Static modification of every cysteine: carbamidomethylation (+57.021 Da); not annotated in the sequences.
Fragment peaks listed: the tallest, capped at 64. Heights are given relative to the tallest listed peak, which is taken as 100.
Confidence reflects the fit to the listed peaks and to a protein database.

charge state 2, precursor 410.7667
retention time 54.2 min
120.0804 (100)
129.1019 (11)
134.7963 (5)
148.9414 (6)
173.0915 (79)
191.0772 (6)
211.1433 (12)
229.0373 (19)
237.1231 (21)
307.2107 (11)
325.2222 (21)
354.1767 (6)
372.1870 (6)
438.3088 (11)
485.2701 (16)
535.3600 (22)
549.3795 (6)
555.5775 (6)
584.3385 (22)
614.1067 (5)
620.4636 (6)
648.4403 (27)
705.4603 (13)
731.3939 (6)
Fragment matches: 173.09: y2, 325.22: b3, 535.36: b5, 648.44: b6, 705.46: b7, 307.21: b3-H2O
Ranking:
- KPVPLIGP (0.99)
PTMs: none
Chemical formula: C40H69N9O9
Monoisotopic mass: 819.5218 Da
Precursor error: -3.6 ppm
Bonds covered: 4 of 7
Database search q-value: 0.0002
Species: Homo sapiens
Measured neutral mass: 819.519 Da
Residues the ladder does not order: K1-V3, P4-L5

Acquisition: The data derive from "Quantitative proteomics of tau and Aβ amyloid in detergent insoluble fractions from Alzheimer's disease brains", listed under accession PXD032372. Organism of origin: Homo sapiens. Sample conditions: material: frontal cortex; clinical group: Alzheimer's disease. Peptides were produced with Lys-N as the protease. Mass spectrometer Orbitrap Eclipse, fragmentation HCD.